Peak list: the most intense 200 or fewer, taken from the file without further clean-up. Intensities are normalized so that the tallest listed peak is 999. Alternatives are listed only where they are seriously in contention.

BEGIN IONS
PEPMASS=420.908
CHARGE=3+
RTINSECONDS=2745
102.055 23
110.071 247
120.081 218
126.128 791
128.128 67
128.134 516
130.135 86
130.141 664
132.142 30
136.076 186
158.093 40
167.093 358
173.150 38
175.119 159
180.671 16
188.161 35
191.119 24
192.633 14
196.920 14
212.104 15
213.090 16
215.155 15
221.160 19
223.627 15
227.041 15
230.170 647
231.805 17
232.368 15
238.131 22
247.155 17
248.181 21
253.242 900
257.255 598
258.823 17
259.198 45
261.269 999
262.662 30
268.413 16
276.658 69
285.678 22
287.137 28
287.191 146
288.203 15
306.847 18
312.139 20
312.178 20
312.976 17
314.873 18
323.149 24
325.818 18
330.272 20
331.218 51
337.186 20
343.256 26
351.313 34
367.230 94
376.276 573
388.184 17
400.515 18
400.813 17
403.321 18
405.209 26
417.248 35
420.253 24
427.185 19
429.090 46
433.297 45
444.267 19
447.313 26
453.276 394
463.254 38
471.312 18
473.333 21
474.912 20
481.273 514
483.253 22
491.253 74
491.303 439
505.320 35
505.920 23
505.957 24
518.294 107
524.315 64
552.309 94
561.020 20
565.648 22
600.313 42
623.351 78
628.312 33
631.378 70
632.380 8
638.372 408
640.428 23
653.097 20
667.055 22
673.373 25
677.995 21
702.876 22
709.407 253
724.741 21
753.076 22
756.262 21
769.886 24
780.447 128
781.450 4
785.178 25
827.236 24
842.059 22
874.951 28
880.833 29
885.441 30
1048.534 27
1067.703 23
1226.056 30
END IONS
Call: [TMT6plex]-GH[Carbamidomethyl]AAFDK[TMT6plex], 0.90
PTMs: a TMT 6/10/11-plex tag on the N-terminus, carbamidomethylation on H2 and a TMT 6/10/11-plex tag on K7; Elemental formula: C51[13C]8H91N13[15N]2O15; Matched intensity: 55%; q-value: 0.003; Precursor neutral mass: 1259.702 Da
Peak labels: 376.276 is y1 | 491.303 is y2 | 638.372 is y3 | 709.407 is y4 | 780.447 is y5 | 287.191 is b1 | 481.273 is b2 | 552.309 is b3 | 276.658 is b3 2+ | 623.351 is b4 | 312.178 is b4 2+ | 885.441 is b6 | 259.198 is a1 | 453.276 is a2 | 524.315 is a3 | 110.071 is imm. H | 120.081 is imm. F | 230.170 is tag ion | 126.128 is tag reporter | 128.128 is tag reporter | 128.134 is tag reporter | 130.135 is tag reporter | 130.141 is tag reporter | 781.450 is y5 isotope

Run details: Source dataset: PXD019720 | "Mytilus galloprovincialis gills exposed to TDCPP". The origin of the sample is Mytilus galloprovincialis. Recorded for this sample: run type: fraction series; material: gills; mixed conditions: control, solvent control (acetone) and TDCPP 10 µg/L at 7 and 28 days; extract: high pH reversed-phase peptide fraction; fraction: fraction 4. Proteins were proteolysed with trypsin. The instrument was LTQ Orbitrap Elite.